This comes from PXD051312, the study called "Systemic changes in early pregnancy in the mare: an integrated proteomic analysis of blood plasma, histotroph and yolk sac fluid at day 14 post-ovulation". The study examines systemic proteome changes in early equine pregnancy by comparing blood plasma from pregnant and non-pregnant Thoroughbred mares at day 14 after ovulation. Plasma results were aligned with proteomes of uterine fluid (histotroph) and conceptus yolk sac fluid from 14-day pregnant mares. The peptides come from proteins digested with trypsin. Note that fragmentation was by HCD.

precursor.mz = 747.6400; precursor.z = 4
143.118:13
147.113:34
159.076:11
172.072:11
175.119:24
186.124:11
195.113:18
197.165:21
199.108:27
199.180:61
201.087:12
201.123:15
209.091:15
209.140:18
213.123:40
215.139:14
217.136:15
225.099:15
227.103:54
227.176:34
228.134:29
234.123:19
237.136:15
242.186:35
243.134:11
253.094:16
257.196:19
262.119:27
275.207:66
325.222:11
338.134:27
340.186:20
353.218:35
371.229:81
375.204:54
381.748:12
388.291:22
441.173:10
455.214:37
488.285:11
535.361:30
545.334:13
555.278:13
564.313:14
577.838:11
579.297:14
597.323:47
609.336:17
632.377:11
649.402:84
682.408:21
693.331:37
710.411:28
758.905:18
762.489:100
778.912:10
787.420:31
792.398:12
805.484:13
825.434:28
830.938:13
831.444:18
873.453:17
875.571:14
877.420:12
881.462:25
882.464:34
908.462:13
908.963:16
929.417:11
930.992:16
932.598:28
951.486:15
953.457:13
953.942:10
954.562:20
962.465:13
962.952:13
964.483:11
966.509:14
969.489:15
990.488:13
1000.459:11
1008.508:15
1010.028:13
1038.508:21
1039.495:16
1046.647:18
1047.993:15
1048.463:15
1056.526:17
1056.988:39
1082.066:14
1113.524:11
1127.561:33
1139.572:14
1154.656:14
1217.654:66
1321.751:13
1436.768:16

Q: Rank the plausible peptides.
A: KIEPELDGSSAVTSHDSSTNGLINFIKK, 0.99

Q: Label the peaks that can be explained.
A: y1 (147.113) | y2 (275.207) | y3 (388.291) | y4 (535.361) | y5 (649.402) | y5^3 (217.136) | y6 (762.489) | y6^2 (381.748) | y7 (875.571) | y8 (932.598) | y9 (1046.647) | y12 (1321.751) | y13 (1436.768) | y14^2 (787.420) | y15^2 (830.938) | y16^2 (881.462) | y17^2 (930.992) | y18^2 (966.509) | y19^2 (1010.028) | y21^2 (1082.066) | y22^2 (1139.572) | b2 (242.186) | b3 (371.229) | b5 (597.323) | b6 (710.411) | b7 (825.434) | b8 (882.464) | b9 (969.489) | b10 (1056.526) | b11 (1127.561) | b17^2 (877.420) | b21^2 (1056.988) | b22^2 (1113.524) | y2-H2O (257.196) | y5-NH3 (632.377) | y14-NH3^2 (778.912) | b3-H2O (353.218) | b9-H2O (951.486) | b10-H2O (1038.508) | b10-NH3 (1039.495) | b11-H2O^2 (555.278) | b19-H2O^2 (962.465) | b19-NH3^2 (962.952) | b21-H2O^2 (1047.993) | b21-NH3^2 (1048.463) | int. SA (159.076) | int. NG (172.072) | int. EP-CO (199.108) | int. LI-CO (199.180) | int. VT (201.123) | int. EP-H2O (209.091) | int. IE-CO (215.139) | int. SH (225.099) | int. EP (227.103) | int. LI (227.176) | int. IN (228.134) | int. NF-CO (234.123) | int. IE (243.134) | int. HD (253.094) | int. NF (262.119) | int. IEP (340.186) | int. INF (375.204) | int. TSHD (441.173) | int. PELD (455.214) | int. LINF (488.285) | y15^2 isotope (831.444)

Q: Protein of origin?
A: Glucose-6-phosphate isomerase (GPI, A0A9L0SXU9), residues 612 to 639; number of other genes with the same peptide: 1.

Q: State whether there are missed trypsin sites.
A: Uncut after K1 and K27; total 2.

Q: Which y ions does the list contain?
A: y1, y2, y3, y4, y5, y6, y7, y8, y9, y12, y13, y14, y15, y16, y17, y18, y19, y21 and y22.

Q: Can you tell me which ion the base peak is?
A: m/z 762.489, ion y6, the last 6 residues (INFIKK), charge 1+.